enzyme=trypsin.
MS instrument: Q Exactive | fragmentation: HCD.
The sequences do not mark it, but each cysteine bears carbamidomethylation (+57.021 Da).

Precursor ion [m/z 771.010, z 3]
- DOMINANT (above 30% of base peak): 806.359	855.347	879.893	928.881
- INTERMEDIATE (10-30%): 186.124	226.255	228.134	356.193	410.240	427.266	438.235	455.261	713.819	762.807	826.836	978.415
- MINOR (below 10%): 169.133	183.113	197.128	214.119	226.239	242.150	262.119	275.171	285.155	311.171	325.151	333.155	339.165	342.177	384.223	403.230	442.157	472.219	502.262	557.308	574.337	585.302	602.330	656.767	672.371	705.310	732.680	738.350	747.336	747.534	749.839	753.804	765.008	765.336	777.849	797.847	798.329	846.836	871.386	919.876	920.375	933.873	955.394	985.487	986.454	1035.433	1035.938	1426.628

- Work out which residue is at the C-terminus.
  Lysine (K)

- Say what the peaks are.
  928.881: y18^2, 855.347: y17^2, 879.893: y18-H3PO4^2, 806.359: y17-H3PO4^2, 455.261: b5, 762.807: y14^2, 713.819: y14-H3PO4^2, 356.193: b4, 427.266: a5, 438.235: b5-NH3, 826.836: y16^2, 978.415: y19^2, 186.124: int(NV-CO), 228.134: int(LN), 242.150: b3, 214.119: int(NV), 1035.938: y20^2 isotope, 765.336: precursor-NH3^3, 403.230: y4, 602.330: b6, 798.329: y15^2, 285.155: int(GLN), 777.849: y16-H3PO4^2, 275.171: y3, 656.767: y12^2, 920.375: y18-NH3^2, 1035.433: y20^2, 1426.628: y14-H3PO4, 262.119: int(FGG), 442.157: int(PDND), 585.302: b6-NH3, 986.454: y20-H3PO4^2, 765.008: precursor-H2O^3, 339.165: b4-NH3, 384.223: int(GLNV), 919.876: y18-H2O^2, 985.487: y10-H3PO4, 846.836: y17-NH3^2, 738.350: precursor-H3PO4^3, 955.394: y9, 574.337: a6, 753.804: y14-H2O^2, 333.155: int(FGGA)

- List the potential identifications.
  AGLNVFGGAPDNDQGGRS[+79.9663]DQGAK, probability 0.99

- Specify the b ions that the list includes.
  b3, b4, b5 and b6.